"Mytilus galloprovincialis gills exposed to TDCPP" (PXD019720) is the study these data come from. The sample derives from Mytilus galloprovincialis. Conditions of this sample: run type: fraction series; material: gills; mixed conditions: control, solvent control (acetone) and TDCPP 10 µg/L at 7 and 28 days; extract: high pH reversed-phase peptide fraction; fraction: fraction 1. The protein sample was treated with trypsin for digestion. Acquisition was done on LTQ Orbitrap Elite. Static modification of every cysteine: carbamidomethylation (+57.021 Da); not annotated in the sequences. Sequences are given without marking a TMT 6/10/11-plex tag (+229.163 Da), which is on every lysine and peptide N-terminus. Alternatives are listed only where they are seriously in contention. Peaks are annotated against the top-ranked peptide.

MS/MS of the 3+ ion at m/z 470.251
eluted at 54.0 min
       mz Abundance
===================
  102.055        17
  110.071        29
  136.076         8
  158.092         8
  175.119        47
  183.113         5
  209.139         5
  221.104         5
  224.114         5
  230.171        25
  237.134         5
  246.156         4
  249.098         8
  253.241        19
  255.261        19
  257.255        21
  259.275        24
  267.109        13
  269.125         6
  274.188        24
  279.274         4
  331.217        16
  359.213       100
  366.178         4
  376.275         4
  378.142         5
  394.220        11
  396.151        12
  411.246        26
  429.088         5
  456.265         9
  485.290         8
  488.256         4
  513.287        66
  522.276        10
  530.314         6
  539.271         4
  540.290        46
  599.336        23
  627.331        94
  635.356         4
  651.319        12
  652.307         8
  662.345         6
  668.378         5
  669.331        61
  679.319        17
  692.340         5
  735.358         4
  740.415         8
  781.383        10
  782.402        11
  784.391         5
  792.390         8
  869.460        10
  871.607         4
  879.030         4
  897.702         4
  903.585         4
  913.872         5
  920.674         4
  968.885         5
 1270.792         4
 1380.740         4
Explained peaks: y1 +R at 175.119, y2 +V at 274.188, y3 +H at 411.246, y4 +E at 540.290, y5 +E at 669.331, b1 +E at 359.213, b2 +P at 456.265, b3 +G at 513.287, b4 +N at 627.331, b5 +L at 740.415, b6 +E at 869.460, y1-NH3 at 158.092, y3-NH3 at 394.220, y4-H2O at 522.276, y5-H2O at 651.319, y5-NH3 at 652.307, a1 at 331.217, a3 at 485.290, a4 at 599.336, internal HV-CO at 209.139, internal HV at 237.134, internal EH-H2O at 249.098, internal EH at 267.109, internal PGN at 269.125, internal EHV at 366.178, internal EEH-H2O at 378.142, internal EEH at 396.151, imm(E) at 102.055, imm(H) at 110.071, intact tag at 230.171
Suggested sequence: EPGNLEEHVR - 0.99
Chemical formula: C57[13C]4H98N17[15N]O20
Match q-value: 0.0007
From protein: Calponin-homology (CH) domain-containing protein (MGAL_10B049291, A0A8B6DES3)
Protein's organism: Mytilus galloprovincialis
Measured neutral mass: 1407.731 Da
Residues whose order the peaks leave open: none